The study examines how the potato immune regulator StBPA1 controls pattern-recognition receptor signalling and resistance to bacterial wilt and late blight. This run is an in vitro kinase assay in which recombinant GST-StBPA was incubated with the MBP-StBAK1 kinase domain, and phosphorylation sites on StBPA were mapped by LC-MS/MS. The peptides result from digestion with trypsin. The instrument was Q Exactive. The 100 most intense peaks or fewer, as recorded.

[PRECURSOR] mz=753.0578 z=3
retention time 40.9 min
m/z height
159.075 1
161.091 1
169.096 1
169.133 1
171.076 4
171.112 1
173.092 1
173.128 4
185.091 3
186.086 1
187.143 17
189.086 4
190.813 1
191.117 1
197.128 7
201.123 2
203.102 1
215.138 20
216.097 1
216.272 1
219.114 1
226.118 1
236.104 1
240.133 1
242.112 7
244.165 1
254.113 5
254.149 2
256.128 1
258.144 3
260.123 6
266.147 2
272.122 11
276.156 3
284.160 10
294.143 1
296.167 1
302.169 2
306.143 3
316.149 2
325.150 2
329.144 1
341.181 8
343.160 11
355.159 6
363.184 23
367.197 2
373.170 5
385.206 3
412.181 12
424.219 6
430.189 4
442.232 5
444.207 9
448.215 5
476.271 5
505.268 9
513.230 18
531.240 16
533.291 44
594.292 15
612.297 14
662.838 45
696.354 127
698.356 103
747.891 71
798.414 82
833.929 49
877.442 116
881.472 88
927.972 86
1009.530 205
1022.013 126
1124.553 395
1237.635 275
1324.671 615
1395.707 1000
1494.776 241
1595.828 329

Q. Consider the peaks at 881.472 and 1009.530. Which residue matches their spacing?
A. They sit 128.058 apart, and that matches glutamine (Q) (residue mass 128.059).

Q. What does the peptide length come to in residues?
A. Residue count: 21.

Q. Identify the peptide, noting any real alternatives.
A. ITSTTSATVASLDQK[Carbamidomethyl]YGLSEK, probability 0.90

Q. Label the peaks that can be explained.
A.
1395.707: y12
1324.671: y11
1124.553: y9
1595.828: y14
1237.635: y10
1494.776: y13
1009.530: y8
696.354: y6
1022.013: y19(2+)
877.442: y16(2+)
698.356: y12(2+)
881.472: y7
927.972: y17(2+)
798.414: y14(2+)
747.891: y13(2+)
833.929: y15(2+)
662.838: y11(2+)
533.291: y5
363.184: y3
215.138: b2
187.143: a2
284.160: b3-18
444.207: internal-SLDQ
505.268: y8(2+)
197.128: b2-18
242.112: internal-TSA-18
260.123: internal-TSA
476.271: y4
171.076: internal-TS-18
189.086: internal-TS
173.128: internal-TV-28
385.206: b4-18
276.156: y2
185.091: internal-TT-18
258.144: y2-18
201.123: internal-TV
302.169: b3
316.149: internal-SLD
161.091: internal-TS-28
203.102: internal-TT
159.075: internal-SA
171.112: internal-VA
173.092: y3-18(2+)

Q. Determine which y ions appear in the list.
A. y2, y3, y4, y5, y6, y7, y8, y9, y10, y11, y12, y13, y14, y15, y16, y17 and y19.

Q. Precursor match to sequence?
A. The calculated m/z equals 753.0568; accordingly, the error equals +1.3 ppm.

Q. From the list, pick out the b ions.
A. b2 and b3.

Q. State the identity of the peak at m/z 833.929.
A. Ion y15(2+) is the peak at m/z 833.929: the last 15 residues (ATVASLDQKYGLSEK), charge 2+.